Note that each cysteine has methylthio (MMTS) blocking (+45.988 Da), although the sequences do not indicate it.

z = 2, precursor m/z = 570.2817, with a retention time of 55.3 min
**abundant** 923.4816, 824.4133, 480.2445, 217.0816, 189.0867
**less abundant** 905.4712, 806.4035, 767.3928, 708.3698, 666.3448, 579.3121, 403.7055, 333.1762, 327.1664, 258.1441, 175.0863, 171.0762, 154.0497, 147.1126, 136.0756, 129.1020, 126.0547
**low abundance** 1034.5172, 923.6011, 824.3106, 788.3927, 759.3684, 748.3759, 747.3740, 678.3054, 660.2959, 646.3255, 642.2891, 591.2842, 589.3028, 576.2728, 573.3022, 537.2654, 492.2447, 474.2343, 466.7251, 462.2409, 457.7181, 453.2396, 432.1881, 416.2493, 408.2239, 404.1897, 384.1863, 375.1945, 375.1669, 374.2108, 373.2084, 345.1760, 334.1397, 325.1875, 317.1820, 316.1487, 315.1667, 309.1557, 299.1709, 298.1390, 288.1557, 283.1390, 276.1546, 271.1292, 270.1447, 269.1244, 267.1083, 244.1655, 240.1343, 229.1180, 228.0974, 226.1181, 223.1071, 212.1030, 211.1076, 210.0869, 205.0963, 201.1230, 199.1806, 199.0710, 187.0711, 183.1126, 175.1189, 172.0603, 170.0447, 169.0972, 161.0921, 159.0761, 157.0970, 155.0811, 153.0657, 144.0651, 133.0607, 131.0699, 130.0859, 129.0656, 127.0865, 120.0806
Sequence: SEVGTSVFGEK
Probability: 99%
Calculated monoisotopic mass: 1138.5506 Da; Error: -1.6 ppm; Share of listed intensity explained: 73%; Bond coverage: 9 of 10; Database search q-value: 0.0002; From protein: Nucleolar protein 56 (AXG93_2415s1090, A0A176VUP9); Protein positions: 433-443; Precursor neutral mass: 1138.549 Da; Cleavage: one end was not made by the enzyme
Peaks accounted for: immonium F 120.0806; y1-H2O 129.1020; y1-NH3 130.0859; y1 147.1126; internal VG 157.0970; internal GT 159.0761; internal GE 187.0711; a2 189.0867; b2-H2O 199.0710; internal EV-CO 201.1230; internal FG 205.0963; internal EV-H2O 211.1076; b2 217.0816; internal EV 229.1180; y2-H2O 258.1441; y2 276.1546; a3 288.1557; b3-H2O 298.1390; y3-H2O 315.1667; b3 316.1487; y3 333.1762; internal FGE 334.1397; internal VGTS 345.1760; y7-H2O^2 375.1945; y8-H2O^2 403.7055; y9-H2O^2 453.2396; y9^2 462.2409; y4 480.2445; y5 579.3121; y6 666.3448; y7 767.3928; y8-H2O 806.4035; y8 824.4133; y9-H2O 905.4712; y9 923.4816; y10-H2O 1034.5172

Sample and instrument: This sample is of Marchantia polymorpha origin. The protease used was trypsin. The spectra come from Orbitrap Exploris 480, and fragmentation was by HCD.